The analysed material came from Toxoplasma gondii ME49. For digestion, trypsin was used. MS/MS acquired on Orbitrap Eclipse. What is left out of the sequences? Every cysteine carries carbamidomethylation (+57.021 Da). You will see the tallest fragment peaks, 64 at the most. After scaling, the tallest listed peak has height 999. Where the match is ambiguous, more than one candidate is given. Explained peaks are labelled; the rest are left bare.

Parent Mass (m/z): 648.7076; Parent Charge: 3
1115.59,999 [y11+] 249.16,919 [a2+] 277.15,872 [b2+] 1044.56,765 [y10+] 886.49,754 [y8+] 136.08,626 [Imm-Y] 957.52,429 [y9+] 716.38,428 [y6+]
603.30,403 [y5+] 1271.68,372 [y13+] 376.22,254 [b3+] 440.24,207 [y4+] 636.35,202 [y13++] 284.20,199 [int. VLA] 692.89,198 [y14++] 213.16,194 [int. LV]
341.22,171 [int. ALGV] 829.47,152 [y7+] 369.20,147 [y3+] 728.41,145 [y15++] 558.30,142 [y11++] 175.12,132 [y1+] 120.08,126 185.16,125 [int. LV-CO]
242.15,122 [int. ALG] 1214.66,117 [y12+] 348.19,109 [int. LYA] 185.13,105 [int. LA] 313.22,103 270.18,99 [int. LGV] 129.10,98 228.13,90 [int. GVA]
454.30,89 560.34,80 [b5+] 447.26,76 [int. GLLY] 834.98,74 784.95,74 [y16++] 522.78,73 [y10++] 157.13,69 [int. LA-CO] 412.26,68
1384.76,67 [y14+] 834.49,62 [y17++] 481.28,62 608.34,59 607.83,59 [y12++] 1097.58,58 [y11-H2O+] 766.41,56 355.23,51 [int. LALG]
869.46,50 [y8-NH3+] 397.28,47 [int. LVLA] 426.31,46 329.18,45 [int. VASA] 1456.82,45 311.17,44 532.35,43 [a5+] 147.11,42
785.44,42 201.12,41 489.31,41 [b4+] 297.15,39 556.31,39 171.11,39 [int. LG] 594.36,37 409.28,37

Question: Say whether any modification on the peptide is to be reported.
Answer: None to report.

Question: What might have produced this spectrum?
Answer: YLVLALGVASAGLLYAGHR (confident)

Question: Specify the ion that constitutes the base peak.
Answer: The signal at m/z 1115.59 is annotated y11+: the last 11 residues (ASAGLLYAGHR), charge 1+.

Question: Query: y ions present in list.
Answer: y1, y3, y4, y5, y6, y7, y8, y9, y10, y11, y12, y13, y14, y15, y16 and y17.

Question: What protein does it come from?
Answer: Transmembrane protein (TGME49_258870, S8F787), residues 727 to 745.